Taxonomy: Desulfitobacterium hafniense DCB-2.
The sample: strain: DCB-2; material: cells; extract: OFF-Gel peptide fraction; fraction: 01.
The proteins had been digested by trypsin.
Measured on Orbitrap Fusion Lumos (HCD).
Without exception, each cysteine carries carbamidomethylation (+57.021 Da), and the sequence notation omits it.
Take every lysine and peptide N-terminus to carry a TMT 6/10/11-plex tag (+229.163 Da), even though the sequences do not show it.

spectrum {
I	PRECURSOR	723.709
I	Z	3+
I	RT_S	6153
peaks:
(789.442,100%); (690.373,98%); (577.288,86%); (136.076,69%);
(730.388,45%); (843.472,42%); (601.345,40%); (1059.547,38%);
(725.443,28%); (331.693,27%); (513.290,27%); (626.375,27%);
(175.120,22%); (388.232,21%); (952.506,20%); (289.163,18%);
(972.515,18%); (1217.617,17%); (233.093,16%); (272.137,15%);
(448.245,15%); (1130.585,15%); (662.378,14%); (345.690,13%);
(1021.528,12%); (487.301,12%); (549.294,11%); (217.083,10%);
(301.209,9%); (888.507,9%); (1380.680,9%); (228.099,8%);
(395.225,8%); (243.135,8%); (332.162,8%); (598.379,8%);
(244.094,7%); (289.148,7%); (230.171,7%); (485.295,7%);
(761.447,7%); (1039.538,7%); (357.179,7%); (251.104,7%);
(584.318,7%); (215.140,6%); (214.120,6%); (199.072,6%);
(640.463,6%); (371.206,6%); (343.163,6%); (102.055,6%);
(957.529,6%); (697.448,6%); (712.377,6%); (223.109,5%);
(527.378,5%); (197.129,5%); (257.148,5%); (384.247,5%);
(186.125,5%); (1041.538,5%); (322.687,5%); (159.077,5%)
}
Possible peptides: {"AM[+15.9949]EIVYSASELENVVNR": 0.99}
Modified residues: oxidation on M2 | Formula: C90[13C]4H154N23[15N]O32S | Calculated mass: 2168.0986 Da | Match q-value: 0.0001 | Neutral mass: 2168.105 Da | Order not shown by the fragments: none
Peak identities:
  175.120 y1
  289.163 y2
  388.232 y3
  487.301 y4
  601.345 y5
  730.388 y6
  843.472 y7
  972.515 y8
  1059.547 y9
  1130.585 y10
  1217.617 y11
  1380.680 y12
  301.209 b1
  448.245 b2
  577.288 b3
  690.373 b4
  789.442 b5
  952.506 b6
  1039.538 b7
  272.137 y2-NH3
  371.206 y3-NH3
  584.318 y5-NH3
  712.377 y6-H2O
  1041.538 y9-H2O
  384.247 b2-CH4SO
  513.290 b3-CH4SO
  626.375 b4-CH4SO
  725.443 b5-CH4SO
  888.507 b6-CH4SO
  1021.528 b7-H2O
  549.294 a3
  662.378 a4
  761.447 a5
  159.077 internal-SA
  186.125 internal-NV-CO
  199.072 internal-SE-H2O
  214.120 internal-NV
  215.140 internal-EI-CO
  217.083 internal-SE
  223.109 internal-YS-CO
  233.093 internal-YS-H2O
  243.135 internal-EI
  244.094 internal-EN
  251.104 internal-YS
  343.163 internal-ENV
  357.179 internal-LEN
  102.055 imm E
  136.076 imm Y
  230.171 intact tag